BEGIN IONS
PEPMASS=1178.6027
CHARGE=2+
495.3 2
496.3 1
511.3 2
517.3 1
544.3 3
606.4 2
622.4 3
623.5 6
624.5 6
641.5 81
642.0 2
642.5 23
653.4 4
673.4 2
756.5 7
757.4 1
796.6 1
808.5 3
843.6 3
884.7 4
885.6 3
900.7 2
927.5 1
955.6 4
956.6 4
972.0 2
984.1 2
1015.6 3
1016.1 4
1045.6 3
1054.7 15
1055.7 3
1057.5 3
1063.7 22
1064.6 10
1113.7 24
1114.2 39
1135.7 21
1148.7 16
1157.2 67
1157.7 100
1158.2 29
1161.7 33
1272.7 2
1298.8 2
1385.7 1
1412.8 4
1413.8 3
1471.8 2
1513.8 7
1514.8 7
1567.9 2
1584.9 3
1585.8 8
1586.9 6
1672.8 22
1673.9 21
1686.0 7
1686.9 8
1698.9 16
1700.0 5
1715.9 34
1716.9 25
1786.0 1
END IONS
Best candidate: (+43.01)-SPVSGTVTATNEDVAKDPGLINK
Certainty: 0.85
Mods: carbamylation on the N-terminus
Formula: C99H166N28O38
Calculated mass: 2355.1918 Da
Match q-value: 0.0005
Protein match: Glycine cleavage system H protein (gcvH, A0A1E7YWM3)
Species: Acidithiobacillus caldus
Neutral mass: 2355.191 Da
Interpreted peaks: 623.5 -> y6-H2O, 641.5 -> y6, 653.4 -> b7-H2O, 756.5 -> y7, 757.4 -> y7 13C, 884.7 -> y8, 885.6 -> y8 13C, 955.6 -> y9, 1015.6 -> y20²⁺, 1054.7 -> y10, 1055.7 -> y10 13C, 1113.7 -> y22²⁺, 1298.8 -> y12, 1412.8 -> y13, 1413.8 -> y13 13C, 1513.8 -> y14, 1514.8 -> y14 13C, 1567.9 -> y15-NH3, 1584.9 -> y15, 1686.0 -> y16, 1686.9 -> y16 13C, 1698.9 -> b17-NH3, 1700.0 -> b17-NH3 13C, 1715.9 -> b17, 1716.9 -> b17 13C

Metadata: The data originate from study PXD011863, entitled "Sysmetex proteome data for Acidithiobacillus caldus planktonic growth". The sample derives from Acidithiobacillus caldus. The sample: material: planktonic cells. Proteins were digested with trypsin. Data were collected on LTQ Orbitrap Elite. Low-resolution MS/MS; allow 0.5 m/z on fragment masses.